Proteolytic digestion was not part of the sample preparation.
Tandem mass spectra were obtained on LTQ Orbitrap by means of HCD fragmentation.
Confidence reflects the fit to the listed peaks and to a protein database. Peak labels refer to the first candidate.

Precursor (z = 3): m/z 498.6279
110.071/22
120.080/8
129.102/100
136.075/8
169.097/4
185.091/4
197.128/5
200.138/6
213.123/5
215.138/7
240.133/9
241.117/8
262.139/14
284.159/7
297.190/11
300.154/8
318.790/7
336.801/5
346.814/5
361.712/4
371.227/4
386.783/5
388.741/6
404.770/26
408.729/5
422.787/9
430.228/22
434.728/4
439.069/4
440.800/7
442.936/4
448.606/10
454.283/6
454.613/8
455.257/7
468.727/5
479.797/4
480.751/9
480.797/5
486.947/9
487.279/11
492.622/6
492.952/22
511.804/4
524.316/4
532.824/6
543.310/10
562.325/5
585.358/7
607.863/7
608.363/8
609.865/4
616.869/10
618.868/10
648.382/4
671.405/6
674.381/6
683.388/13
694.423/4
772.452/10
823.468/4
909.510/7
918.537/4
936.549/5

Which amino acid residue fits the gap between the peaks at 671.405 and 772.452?
The peaks are 101.047 apart, matching threonine (T) with residue mass 101.048.

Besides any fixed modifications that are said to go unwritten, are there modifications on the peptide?
Modifications to report: none.

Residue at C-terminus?
D, aspartate.

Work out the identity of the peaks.
262.139 = y2 +KD, 430.228 = y4 +PA, 543.310 = y5 +L, 671.405 = y6 +K, 772.452 = y7 +T, 909.510 = y8 +H, 455.257 = y8²⁺, 511.804 = y9²⁺ +I, 562.325 = y10²⁺ +T, 618.868 = y11²⁺ +I, 683.388 = y12²⁺ +E, 371.227 = b3 +KEI, 585.358 = b5 +TI, 361.712 = b6²⁺ +H, 823.468 = b7 +T, 532.824 = b9²⁺ +KL, 616.869 = b11²⁺ +PA, 609.865 = y11-H2O²⁺, 674.381 = y12-H2O²⁺, 240.133 = b2-H2O, 241.117 = b2-NH3, 524.316 = b9-NH3²⁺, 607.863 = b11-H2O²⁺, 492.622 = precursor-H2O³⁺, 492.952 = precursor-NH3³⁺, 169.097 = internal PA, 197.128 = internal IT-H2O, 200.138 = internal AK, 215.138 = internal IT, 297.190 = internal PAK, 110.071 = immonium H, 608.363 = b11-H2O²⁺+i

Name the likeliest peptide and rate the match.
KEITIHTKLPAKD (99%)